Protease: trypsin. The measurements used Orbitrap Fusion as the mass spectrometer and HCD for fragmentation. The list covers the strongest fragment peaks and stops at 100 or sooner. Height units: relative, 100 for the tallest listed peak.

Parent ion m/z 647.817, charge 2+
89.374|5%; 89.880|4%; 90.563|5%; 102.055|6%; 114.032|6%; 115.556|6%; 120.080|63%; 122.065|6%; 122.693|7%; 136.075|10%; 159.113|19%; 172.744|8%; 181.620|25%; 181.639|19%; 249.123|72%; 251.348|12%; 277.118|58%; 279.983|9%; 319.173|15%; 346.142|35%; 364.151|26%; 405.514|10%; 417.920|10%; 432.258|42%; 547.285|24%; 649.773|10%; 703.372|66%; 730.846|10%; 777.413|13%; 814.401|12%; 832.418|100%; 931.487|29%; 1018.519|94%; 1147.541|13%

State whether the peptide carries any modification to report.
No, none to report.

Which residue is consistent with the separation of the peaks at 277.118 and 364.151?
For a gap of 87.033, the match is serine (S), with residue mass 87.032.

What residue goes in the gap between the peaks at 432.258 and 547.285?
Between the peaks lies a gap of 115.027, matching aspartate (D), for which the residue mass is 115.027.

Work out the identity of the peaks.
E immonium = 102.055 | F immonium = 120.080 | a2 = 249.123 | b2 = 277.118 | y3 = 319.173 | b3-H2O = 346.142 | b3 = 364.151 | y4 = 432.258 | y5 = 547.285 | y7 = 703.372 | y8-H2O = 814.401 | y8 = 832.418 | y9 = 931.487 | y10 = 1018.519

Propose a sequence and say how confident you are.
FESVEGVDIGSR (almost certain, 99%)

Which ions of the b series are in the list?
b2 and b3.

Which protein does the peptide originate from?
Carbon catabolite repressor protein 4 homolog 4 (CCR4-4, A8MS41), residues 39 to 50; the same sequence is also encoded elsewhere (other genes: 5).

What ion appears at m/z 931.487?
What appears at m/z 931.487 is y9, namely the last 9 residues (VEGVDIGSR), charge 1+.

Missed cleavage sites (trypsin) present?
No site was missed.